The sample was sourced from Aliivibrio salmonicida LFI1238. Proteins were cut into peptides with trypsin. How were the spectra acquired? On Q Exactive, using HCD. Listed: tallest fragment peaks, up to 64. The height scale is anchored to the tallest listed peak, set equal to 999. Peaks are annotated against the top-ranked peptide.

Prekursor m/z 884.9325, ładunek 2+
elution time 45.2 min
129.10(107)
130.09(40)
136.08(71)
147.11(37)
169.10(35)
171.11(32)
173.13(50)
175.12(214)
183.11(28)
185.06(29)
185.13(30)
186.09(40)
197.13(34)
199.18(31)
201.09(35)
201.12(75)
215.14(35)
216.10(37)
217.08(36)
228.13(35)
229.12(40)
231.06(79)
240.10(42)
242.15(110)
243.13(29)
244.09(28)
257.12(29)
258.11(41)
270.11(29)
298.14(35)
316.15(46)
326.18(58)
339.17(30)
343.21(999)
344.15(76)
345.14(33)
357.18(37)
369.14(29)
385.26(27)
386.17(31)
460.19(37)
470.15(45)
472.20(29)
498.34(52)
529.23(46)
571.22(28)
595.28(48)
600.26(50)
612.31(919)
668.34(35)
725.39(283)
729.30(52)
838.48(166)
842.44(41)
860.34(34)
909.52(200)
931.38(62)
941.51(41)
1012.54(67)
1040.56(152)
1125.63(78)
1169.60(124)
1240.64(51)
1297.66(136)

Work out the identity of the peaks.
y1 +R = 175.12 | y3 +PA = 343.21 | y6 +PGD = 612.31 | y7 +I = 725.39 | y8 +I = 838.48 | y9 +A = 909.52 | y10 +M = 1040.56 | y11 +E = 1169.60 | y12 +A = 1240.64 | y13 +G = 1297.66 | b2 +DD = 231.06 | b3 +L = 344.15 | b4 +Q = 472.20 | b5 +G = 529.23 | b6 +A = 600.26 | b7 +E = 729.30 | b8 +M = 860.34 | b9 +A = 931.38 | y3-17 = 326.18 | y6-17 = 595.28 | a3 = 316.15 | internal-PA = 169.10 | internal-AI = 185.13 | internal-QG = 186.09 | internal-AE = 201.09 | internal-DL = 229.12 | internal-GAE-18 = 240.10 | internal-LQ = 242.15 | internal-QGA = 257.12 | internal-GAE = 258.11 | internal-PGD = 270.11 | internal-DLQ = 357.18 | internal-QGAE = 386.17

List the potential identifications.
DDLQGAEMAIIPGDPAR
Estimated confidence: confident
Likely interfering peptide: SLSEQVLAVNDDLPIR (2+), giving b2 = 201.12 | y3 = 385.26 | y4 = 498.34 | y7 = 842.44 | y8 = 941.51 | y9 = 1012.54 | y10 = 1125.63